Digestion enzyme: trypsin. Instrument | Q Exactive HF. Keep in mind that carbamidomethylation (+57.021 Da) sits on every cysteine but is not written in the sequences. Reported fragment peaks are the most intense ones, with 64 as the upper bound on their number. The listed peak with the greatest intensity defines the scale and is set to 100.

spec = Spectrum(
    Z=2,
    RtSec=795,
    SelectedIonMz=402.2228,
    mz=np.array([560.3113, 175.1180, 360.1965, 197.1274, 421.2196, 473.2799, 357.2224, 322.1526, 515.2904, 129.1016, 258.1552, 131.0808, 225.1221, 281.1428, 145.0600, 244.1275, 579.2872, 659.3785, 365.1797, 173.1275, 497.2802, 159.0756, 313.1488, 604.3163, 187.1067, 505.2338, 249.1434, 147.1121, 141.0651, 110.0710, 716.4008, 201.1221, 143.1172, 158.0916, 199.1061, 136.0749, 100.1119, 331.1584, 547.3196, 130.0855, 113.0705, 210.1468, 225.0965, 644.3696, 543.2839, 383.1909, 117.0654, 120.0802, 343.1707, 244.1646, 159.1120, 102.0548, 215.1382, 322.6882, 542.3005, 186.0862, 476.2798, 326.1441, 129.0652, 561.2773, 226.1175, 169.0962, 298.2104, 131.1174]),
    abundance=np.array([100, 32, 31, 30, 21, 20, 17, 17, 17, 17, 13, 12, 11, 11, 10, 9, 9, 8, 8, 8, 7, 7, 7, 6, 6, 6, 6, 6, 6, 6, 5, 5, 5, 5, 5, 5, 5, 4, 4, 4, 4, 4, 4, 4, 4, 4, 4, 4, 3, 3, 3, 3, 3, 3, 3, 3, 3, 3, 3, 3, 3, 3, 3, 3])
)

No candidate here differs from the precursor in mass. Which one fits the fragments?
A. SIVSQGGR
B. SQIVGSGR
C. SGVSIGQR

C
The number of matched b and y ions is 4 for A, 2 for B and 9 for C.

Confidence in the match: secure, 99%
Identified fragments:
117.0654: a2+
145.0600: b2+
158.0916: y1-NH3+
159.1120: VS-CO internal
169.0962: VS-H2O internal
173.1275: SI-CO internal
175.1180: y1+
186.0862: GQ internal
187.1067: VS internal
201.1221: SI internal
226.1175: b3-H2O+
244.1275: b3+
313.1488: b4-H2O+
331.1584: b4+
343.1707: y3-NH3+
360.1965: y3+
473.2799: y4+
542.3005: y5-H2O+
543.2839: y5-NH3+
560.3113: y5+
659.3785: y6+
716.4008: y7+